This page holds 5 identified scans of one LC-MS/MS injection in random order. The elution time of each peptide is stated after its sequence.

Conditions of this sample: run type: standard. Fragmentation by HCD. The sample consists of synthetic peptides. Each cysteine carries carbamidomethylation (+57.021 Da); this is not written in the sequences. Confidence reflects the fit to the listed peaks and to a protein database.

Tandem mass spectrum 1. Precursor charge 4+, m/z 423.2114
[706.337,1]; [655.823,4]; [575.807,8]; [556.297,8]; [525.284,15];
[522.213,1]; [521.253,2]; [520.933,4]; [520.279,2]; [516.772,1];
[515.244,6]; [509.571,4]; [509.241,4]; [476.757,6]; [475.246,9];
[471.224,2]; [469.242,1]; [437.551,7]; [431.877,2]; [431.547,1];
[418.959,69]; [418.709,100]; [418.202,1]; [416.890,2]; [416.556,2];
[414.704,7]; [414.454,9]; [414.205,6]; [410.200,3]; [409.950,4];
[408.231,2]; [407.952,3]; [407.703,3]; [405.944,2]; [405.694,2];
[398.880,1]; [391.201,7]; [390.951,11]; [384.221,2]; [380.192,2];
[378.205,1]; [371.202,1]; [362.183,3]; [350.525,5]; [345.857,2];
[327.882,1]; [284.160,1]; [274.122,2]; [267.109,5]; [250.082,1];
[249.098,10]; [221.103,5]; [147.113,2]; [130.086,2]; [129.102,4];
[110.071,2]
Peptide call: EHLCTPHNRGLNNK (prob. 99%)
Fragment matches:
110.07: imm. H
129.10: y1-H2O
130.09: y1-NH3
147.11: y1
249.10: b2-H2O
267.11: b2
274.12: internal LC
350.53: y9^3
362.18: b3-H2O
380.19: b3
390.95: y13^4
391.20: y13^4 isotope
408.23: y7^2
418.71: parent-H2O^4
418.96: parent-NH3^4
437.55: y11^3
475.25: y12^3
476.76: y8^2
515.24: b13^3
516.77: y9-NH3^2
520.93: y13^3
522.21: b4-H2O
525.28: y9^2
575.81: y10^2
655.82: y11^2
706.34: b12-H2O^2
Recorded at 12.4 min

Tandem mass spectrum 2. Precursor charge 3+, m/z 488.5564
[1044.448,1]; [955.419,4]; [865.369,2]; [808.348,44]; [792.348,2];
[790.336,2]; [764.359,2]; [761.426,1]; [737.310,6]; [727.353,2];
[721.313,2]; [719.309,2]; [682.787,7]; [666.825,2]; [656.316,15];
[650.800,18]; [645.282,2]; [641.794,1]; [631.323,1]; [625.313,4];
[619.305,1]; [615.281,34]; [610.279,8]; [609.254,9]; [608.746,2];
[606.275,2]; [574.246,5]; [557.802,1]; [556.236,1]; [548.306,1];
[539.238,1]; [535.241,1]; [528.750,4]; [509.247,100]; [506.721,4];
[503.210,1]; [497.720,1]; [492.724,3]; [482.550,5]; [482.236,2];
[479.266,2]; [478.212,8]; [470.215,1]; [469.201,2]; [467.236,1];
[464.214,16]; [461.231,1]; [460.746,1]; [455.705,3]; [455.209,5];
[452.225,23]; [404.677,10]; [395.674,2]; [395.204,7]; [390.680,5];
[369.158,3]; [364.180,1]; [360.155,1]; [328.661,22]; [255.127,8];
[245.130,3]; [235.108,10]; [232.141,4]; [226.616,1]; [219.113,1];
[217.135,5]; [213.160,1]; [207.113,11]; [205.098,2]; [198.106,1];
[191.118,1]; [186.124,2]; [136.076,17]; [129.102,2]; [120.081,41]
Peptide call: YAGKDSDAFGGYGR (prob. 99%)
Fragment matches:
120.08: imm. F
136.08: imm. Y
186.12: internal GK
191.12: internal AF-CO
198.11: y3^2
205.10: internal FG
207.11: a2
219.11: internal AF
226.62: y4^2
232.14: y2
235.11: b2
255.13: y5^2
328.66: y6^2
360.16: b7-H2O^2
364.18: y7^2
369.16: b7^2
395.20: y3
395.67: b8-H2O^2
404.68: b8^2
452.23: y4
478.21: b9^2
482.55: parent-H2O^3
497.72: b10-H2O^2
506.72: b10^2
509.25: y5
606.28: y12-H2O^2
615.28: y12^2
641.79: y13-H2O^2
650.80: y13^2
656.32: y6
727.35: y7
737.31: b7
790.34: b8-H2O
808.35: b8
955.42: b9
1044.45: y10
Recorded at 22.7 min

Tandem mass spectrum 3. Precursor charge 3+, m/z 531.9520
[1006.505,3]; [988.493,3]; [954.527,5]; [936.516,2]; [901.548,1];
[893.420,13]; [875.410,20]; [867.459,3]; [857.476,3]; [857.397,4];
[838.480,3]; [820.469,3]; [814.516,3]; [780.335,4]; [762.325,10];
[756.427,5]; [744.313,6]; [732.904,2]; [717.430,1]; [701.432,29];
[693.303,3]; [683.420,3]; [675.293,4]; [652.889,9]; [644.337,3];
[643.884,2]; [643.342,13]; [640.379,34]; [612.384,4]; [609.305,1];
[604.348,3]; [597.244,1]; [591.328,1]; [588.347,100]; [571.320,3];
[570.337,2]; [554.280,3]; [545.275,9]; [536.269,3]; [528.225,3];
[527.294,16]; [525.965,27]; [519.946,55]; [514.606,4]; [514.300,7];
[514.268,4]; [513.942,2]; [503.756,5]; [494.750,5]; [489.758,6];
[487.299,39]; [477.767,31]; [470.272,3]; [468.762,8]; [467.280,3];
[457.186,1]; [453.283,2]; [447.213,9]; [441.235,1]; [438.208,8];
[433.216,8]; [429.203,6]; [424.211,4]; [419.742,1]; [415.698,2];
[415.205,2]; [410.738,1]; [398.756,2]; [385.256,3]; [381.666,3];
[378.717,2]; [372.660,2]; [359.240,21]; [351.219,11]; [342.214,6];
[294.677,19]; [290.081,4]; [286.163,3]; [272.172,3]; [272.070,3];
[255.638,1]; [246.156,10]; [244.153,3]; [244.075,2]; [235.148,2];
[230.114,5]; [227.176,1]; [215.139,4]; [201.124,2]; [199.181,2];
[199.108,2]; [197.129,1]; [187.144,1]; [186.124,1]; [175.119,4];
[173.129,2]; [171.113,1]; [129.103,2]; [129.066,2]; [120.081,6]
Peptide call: ECGKAFSLLTQLAR (prob. 99%)
Fragment matches:
120.08: imm. F
173.13: internal SL-CO
175.12: y1
186.12: internal GK
187.14: internal LT-CO
197.13: internal LT-H2O
199.18: internal LL-CO
201.12: internal SL
215.14: internal LT
227.18: internal LL
230.11: internal TQ
244.15: y4^2
246.16: y2
272.07: b2-H2O
286.16: y5-NH3^2
290.08: b2
294.68: y5^2
342.21: y3-NH3
351.22: y6^2
359.24: y3
381.67: b7-H2O^2
398.76: y7-H2O^2
438.21: b8-H2O^2
447.21: b8^2
457.19: b4-H2O
470.27: y4-NH3
487.30: y4
494.75: b9-H2O^2
503.76: b9^2
528.23: b5-H2O
545.28: b10-H2O^2
554.28: b10^2
570.34: y5-H2O
571.32: y5-NH3
588.35: y5
609.31: b11-H2O^2
643.88: y12-H2O^2
652.89: y12^2
675.29: b6-H2O
683.42: y6-H2O
693.30: b6
701.43: y6
732.90: y13^2
762.33: b7-H2O
780.34: b7
814.52: y7
875.41: b8-H2O
893.42: b8
901.55: y8
988.49: b9-H2O
1006.51: b9
Another precursor seems to contribute: DRALAIPTLEELPR, 3+, precursor 531.97. Ions: y2 272.17, y3 385.26, y4 514.30, b5 527.29, b6 640.38, y5 643.34, y6 756.43, b8 838.48, y7 857.48, y8 954.53
Recorded at 44.9 min

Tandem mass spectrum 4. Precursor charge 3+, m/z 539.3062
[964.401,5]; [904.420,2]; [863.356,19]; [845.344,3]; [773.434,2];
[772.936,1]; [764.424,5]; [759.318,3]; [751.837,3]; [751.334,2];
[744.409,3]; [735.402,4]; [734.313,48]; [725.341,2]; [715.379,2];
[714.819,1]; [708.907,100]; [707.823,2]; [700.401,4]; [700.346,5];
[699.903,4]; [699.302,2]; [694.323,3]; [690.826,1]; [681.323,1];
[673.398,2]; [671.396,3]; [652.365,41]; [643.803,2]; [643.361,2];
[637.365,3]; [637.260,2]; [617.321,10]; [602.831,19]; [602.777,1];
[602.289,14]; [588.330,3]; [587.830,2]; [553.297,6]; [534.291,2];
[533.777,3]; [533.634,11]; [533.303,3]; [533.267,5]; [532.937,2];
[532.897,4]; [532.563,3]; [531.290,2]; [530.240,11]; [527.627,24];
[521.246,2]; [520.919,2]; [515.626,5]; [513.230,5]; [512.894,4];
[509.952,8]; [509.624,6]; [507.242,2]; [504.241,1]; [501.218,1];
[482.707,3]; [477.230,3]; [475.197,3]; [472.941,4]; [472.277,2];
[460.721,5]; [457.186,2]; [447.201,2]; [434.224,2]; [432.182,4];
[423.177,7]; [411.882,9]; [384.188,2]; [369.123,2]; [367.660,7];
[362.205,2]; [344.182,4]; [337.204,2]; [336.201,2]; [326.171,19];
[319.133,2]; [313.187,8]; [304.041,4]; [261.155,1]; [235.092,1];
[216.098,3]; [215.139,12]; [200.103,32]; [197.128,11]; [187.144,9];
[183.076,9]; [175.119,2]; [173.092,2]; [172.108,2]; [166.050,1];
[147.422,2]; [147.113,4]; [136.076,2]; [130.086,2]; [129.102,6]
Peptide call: AQLVVHQRLHTGEK (prob. 99%)
Fragment matches:
129.10: y1-H2O
130.09: y1-NH3
147.11: y1
172.11: a2
183.08: b2-NH3
200.10: b2
313.19: b3
336.20: internal VVH
434.22: y4
472.94: y12^3
515.63: y13^3
533.30: parent-H2O^3
533.63: parent-NH3^3
553.30: y9^2
602.83: y10^2
643.36: y11-H2O^2
652.37: y11^2
699.90: y12-H2O^2
700.40: y12-H2O^2 isotope
708.91: y12^2
735.40: b13^2
764.42: y13-NH3^2
772.94: y13^2
773.43: y13^2 isotope
Recorded at 15.4 min

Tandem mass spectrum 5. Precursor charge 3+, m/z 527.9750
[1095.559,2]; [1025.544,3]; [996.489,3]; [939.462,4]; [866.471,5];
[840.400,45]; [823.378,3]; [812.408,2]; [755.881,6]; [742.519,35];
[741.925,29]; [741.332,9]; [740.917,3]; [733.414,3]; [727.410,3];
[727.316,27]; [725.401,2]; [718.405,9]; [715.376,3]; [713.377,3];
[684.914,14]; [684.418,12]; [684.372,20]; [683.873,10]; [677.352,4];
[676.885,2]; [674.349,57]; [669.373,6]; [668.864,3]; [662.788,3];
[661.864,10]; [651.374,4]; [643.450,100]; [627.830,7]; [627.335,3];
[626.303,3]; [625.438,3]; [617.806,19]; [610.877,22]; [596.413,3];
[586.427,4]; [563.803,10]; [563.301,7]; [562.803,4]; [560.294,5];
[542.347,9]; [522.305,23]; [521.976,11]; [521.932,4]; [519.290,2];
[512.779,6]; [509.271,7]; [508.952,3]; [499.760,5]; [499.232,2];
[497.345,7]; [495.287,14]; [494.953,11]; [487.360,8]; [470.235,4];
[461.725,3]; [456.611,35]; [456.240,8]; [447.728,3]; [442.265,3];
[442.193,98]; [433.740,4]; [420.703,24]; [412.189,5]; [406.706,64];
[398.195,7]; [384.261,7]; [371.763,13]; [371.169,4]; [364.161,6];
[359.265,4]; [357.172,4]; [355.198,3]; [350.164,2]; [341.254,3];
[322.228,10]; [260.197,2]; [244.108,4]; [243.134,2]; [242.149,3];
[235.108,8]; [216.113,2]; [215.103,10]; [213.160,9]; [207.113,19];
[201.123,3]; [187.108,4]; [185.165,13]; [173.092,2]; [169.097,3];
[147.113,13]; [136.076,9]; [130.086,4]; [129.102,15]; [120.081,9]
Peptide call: VDFHNNLVGVKVIK (prob. 99%)
Fragment matches:
120.08: imm. F
129.10: y1-H2O
130.09: y1-NH3
147.11: y1
185.17: internal LV-CO
187.11: a2
213.16: internal LV
215.10: b2
260.20: y2
322.23: y6^2
341.25: y3-H2O
359.27: y3
364.16: b6^2
371.76: y7^2
384.26: internal VGVK
412.19: b7-NH3^2
420.70: b7^2
456.61: y12^3
461.73: b8-NH3^2
470.24: b8^2
487.36: y4
494.95: y13^3
495.29: y13^3 isotope
499.23: b4
521.98: parent-H2O^3
522.31: parent-NH3^3
542.35: y10^2
586.43: y5
610.88: y11^2
643.45: y6
661.86: b12^2
684.42: y12^2
684.91: y12^2 isotope
718.41: b13^2
727.32: b6
733.41: y13-NH3^2
741.93: y13^2
742.52: y7
812.41: a7
823.38: b7-NH3
840.40: b7
939.46: b8
996.49: b9
1095.56: b10
Recorded at 33.8 min